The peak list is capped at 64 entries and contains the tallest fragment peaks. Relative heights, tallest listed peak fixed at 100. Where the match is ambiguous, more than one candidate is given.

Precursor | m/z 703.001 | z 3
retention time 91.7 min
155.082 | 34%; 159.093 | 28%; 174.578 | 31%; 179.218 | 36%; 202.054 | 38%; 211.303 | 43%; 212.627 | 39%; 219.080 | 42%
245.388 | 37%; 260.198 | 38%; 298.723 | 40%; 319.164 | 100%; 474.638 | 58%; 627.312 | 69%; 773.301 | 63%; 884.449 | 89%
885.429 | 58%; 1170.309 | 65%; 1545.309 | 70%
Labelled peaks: 260.198: y2 +LK, 627.312: y5 +HDD, 884.449: y8 +ASV, 219.080: b2 +AM[Oxidation], 155.082: b2-CH4SO
Best candidate: AM[Oxidation]GDAELC[Carbamidomethyl]VFLASVHDDLK (confidence 60%)
Measured neutral mass: 2105.981 Da

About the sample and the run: The sample was digested using trypsin.